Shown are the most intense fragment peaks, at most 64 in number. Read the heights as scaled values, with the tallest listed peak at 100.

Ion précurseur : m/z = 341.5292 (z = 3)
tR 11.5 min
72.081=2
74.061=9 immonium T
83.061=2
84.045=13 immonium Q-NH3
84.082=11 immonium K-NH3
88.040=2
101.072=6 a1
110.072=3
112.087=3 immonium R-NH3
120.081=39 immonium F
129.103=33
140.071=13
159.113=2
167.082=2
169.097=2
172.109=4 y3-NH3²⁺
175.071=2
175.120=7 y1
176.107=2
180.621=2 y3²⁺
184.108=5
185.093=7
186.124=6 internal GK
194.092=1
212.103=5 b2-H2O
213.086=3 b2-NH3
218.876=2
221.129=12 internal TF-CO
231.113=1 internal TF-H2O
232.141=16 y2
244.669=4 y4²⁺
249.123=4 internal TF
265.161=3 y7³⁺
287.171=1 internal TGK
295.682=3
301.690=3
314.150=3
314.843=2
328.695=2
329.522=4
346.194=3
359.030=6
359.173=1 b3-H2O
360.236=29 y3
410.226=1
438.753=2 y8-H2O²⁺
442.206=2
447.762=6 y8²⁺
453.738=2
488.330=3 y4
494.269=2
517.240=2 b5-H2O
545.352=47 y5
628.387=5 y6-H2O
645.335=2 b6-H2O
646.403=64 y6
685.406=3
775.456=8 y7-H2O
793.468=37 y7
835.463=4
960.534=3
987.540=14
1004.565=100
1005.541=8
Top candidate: QTFTGKKGR
How sure: confident
Next best: n/a
Mass error: -1.1 ppm; Share of listed intensity explained: 59%; Species: Homo sapiens; Neutral mass: 1021.566 Da

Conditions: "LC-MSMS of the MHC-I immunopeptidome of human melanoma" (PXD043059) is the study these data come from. Sample organism: Homo sapiens. Sample details: extract: MHC class I immunoprecipitated peptides. Enzyme field: none; sample not digested. Instrument of acquisition: orbitrap.